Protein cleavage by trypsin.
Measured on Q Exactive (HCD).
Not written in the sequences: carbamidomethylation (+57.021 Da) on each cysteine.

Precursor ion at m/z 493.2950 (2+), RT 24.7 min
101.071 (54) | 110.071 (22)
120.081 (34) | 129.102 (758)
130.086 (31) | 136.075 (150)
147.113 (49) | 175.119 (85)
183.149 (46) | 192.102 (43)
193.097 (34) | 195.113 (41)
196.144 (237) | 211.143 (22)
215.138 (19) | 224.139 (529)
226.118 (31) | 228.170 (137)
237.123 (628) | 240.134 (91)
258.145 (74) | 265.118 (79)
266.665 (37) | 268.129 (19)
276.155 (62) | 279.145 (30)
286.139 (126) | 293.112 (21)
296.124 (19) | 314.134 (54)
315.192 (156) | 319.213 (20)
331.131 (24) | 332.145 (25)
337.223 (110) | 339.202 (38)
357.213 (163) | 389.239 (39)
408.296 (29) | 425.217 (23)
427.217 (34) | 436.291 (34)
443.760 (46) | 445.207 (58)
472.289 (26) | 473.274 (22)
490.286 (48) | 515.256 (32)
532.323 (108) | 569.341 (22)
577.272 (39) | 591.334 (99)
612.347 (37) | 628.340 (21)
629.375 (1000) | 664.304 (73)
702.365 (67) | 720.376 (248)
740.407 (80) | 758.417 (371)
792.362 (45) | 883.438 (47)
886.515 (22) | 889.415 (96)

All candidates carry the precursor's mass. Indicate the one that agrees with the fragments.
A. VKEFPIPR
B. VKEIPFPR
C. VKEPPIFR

Candidate C: VKEPPIFR. b and y ions matched: 8 for A, 8 for B and 10 for C.

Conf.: near certain
Marked peaks: 175.119 = y1, 532.323 = y4, 266.665 = y4^2, 629.375 = y5, 315.192 = y5^2, 758.417 = y6, 886.515 = y7, 443.760 = y7^2, 228.170 = b2, 357.213 = b3, 612.347 = y5-NH3, 740.407 = y6-H2O, 211.143 = b2-NH3, 339.202 = b3-H2O, 120.081 = immonium F
Likely interfering peptide: TYETTLEK, charge 2, m/z 492.75; its peaks: 147.113 = y1, 265.118 = b2, 276.155 = y2, 389.239 = y3, 490.286 = y4, 591.334 = y5, 720.376 = y6, 883.438 = y7